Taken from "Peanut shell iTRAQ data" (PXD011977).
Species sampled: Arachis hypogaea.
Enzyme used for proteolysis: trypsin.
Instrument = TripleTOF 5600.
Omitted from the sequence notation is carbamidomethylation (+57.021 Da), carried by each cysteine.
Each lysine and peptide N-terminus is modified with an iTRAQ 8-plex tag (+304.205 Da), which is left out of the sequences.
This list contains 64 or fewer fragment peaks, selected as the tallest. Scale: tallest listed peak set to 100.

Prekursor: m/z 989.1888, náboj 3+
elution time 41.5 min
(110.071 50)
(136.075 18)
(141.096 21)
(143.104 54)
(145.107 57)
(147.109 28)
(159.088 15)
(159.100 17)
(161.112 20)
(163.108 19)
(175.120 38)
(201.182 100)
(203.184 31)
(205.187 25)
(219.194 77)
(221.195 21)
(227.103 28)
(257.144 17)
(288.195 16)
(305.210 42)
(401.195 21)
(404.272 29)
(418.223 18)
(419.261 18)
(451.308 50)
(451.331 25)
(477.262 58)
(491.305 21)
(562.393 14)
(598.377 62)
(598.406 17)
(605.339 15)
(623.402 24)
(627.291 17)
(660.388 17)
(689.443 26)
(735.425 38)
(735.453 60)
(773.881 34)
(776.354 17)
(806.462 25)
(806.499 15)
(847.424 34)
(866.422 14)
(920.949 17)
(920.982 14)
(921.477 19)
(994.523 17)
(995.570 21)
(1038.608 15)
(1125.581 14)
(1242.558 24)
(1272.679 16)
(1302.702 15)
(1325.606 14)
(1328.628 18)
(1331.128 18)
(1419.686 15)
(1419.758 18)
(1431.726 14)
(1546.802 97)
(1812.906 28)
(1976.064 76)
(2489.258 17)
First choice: GDKETYEDFFMGMAHFK, 0.99
Elemental formula: C114[13C]21H201N30[15N]3O37S2 | Theoretical neutral mass: 2964.4918 Da | Neutral mass: 2964.545 Da
Explained peaks:
y2 598.38
y3 735.45
y7 1125.58
y15 2489.26
b2 477.26
b4 1038.61
b6 1302.70
b8 1546.80
b8++ 773.88
b9++ 847.42
b10++ 920.95
imm H 110.07
imm Y 136.08
tag ion 305.21